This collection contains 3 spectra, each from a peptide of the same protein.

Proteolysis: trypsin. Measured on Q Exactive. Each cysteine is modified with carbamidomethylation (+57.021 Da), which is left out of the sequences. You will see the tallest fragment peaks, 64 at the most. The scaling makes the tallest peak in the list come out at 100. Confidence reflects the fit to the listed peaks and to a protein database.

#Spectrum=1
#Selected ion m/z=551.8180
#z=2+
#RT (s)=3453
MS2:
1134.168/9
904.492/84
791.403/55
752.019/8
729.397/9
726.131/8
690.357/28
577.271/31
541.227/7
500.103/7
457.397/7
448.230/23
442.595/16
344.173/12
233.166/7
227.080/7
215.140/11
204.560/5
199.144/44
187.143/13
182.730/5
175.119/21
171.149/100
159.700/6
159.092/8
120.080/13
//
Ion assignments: 175.119 (y1) | 448.230 (y3) | 577.271 (y4) | 690.357 (y5) | 791.403 (y6) | 904.492 (y7) | 199.144 (b2) | 344.173 (y2-NH3) | 171.149 (a2) | 187.143 (internal LT-CO) | 215.140 (internal LT) | 159.092 (immonium W)
Match: VVLTLESWR
Confidence: near certain

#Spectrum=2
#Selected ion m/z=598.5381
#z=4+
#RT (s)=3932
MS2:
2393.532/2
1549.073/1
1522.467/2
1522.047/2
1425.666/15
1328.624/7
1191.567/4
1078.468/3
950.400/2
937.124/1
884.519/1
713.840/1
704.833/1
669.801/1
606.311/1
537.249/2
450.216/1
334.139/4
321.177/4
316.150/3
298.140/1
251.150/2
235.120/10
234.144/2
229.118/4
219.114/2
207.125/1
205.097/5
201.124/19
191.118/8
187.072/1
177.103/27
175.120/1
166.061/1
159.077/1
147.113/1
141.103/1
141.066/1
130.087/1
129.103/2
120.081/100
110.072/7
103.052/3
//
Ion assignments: 147.113 (y1) | 234.144 (y2) | 321.177 (y3) | 450.216 (y4) | 537.249 (y5) | 1078.468 (y9) | 1191.567 (y10) | 1328.624 (y11) | 1425.666 (y12) | 205.097 (b2) | 129.103 (y1-H2O) | 130.087 (y1-NH3) | 704.833 (y12-NH3(2+)) | 177.103 (a2) | 159.077 (internal AD-CO) | 187.072 (internal AD) | 191.118 (internal FA-CO) | 201.124 (internal IS) | 207.125 (internal PH-CO) | 219.114 (internal FA) | 229.118 (internal DI) | 235.120 (internal PH) | 251.150 (internal HL) | 298.140 (internal DIS-H2O) | 316.150 (internal DIS) | 334.139 (internal FAD) | 110.072 (immonium H) | 120.081 (immonium F)
Match: GFFADISDLPHLQEHFSESSK
Confidence: near certain

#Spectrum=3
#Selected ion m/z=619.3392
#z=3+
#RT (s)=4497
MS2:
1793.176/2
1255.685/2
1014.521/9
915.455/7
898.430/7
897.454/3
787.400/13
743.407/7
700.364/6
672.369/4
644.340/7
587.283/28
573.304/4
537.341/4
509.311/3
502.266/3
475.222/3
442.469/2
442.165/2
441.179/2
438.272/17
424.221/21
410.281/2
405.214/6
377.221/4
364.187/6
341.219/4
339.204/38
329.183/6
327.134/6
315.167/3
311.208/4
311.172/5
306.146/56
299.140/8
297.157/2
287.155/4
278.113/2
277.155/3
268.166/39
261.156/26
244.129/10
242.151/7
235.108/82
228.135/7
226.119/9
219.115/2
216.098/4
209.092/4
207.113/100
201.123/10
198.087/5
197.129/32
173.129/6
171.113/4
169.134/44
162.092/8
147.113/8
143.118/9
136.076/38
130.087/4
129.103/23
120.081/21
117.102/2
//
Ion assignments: 147.113 (y1) | 261.156 (y2) | 424.221 (y3) | 587.283 (y4) | 700.364 (y5) | 787.400 (y6) | 915.455 (y7) | 1014.521 (y8) | 235.108 (b2) | 306.146 (b3) | 405.214 (b4) | 502.266 (b5) | 672.369 (b7) | 743.407 (b8) | 129.103 (y1-H2O) | 130.087 (y1-NH3) | 244.129 (y2-NH3) | 897.454 (y7-H2O) | 898.430 (y7-NH3) | 207.113 (a2) | 377.221 (a4) | 143.118 (internal AV-CO) | 169.134 (internal VP-CO) | 171.113 (internal AV) | 173.129 (internal SI-CO) | 197.129 (internal VP) | 198.087 (internal QS-H2O) | 201.123 (internal SI) | 216.098 (internal QS) | 219.115 (internal FA) | 228.135 (internal VQ) | 242.151 (internal VAA) | 268.166 (internal AVP) | 277.155 (internal IY) | 278.113 (internal YN) | 297.157 (internal VQS-H2O) | 299.140 (internal YY-CO) | 311.172 (internal QSI-H2O) | 315.167 (internal VQS) | 327.134 (internal YY) | 329.183 (internal QSI) | 339.204 (internal PVAA) | 341.219 (internal VAAV) | 364.187 (internal SIY) | 438.272 (internal PVAAV) | 441.179 (internal YYN) | 537.341 (internal PVAAVV) | 120.081 (immonium F) | 136.076 (immonium Y)
Match: SFAVPVAAVVQSIYYNK
Confidence: near certain

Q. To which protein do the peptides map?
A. Probable sugar-binding periplasmic protein (HMPREF9195_01802, A0AA87TFX1, Treponema medium).

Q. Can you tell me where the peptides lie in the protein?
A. VVLTLESWR (39-47), GFFADISDLPHLQEHFSESSK (111-131), SFAVPVAAVVQSIYYNK (141-157).

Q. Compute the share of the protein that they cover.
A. They cover 11% of the protein, 47 of its 425 residues.